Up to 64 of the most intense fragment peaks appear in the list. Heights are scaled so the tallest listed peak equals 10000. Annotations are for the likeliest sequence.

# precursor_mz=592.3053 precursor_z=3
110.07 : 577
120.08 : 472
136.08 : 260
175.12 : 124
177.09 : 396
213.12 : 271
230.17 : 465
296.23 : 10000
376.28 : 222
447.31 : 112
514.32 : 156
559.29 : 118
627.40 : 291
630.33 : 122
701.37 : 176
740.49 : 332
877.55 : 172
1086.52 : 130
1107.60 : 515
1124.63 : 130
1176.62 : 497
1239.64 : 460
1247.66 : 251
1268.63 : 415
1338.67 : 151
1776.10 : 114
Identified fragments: imm H = 110.07, imm F = 120.08, y2 = 177.09, tag ion = 230.17, b3 = 514.32, b4 = 627.40, b5 = 740.49, b6 = 877.55, b8 = 1107.60, b10 = 1338.67
Assignment: (+229.16)-VANILHDDC(+57.02)AFLSA [95%]
Modifications: a TMT 6/10/11-plex tag on the N-terminus and carbamidomethylation on C9
Chemical formula: C75[13C]4H124N19[15N]O24S
Cleavages seen: 7 of 13
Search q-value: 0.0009
Protein match: Endoplasmic reticulum resident protein 44 (ERP44, Q9BS26)
Residues: 181-194
Species: Homo sapiens
Observed mass: 1773.894 Da
Cleavage: one end was not made by the enzyme
Stretches of unproven order: V1-N3, C9-A10, F11-L12, S13-A14

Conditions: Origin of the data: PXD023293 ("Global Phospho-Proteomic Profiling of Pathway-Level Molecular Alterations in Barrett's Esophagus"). The specimen is from Homo sapiens. Sample details: material: esophageal biopsy; multiplexed: Barrett's esophagus, paired adjacent normal and non-Barrett's control biopsies. Digestion was done with trypsin. Run on Q Exactive HF-X. Fragments with a clear isotope pattern were recalculated as singly charged ions.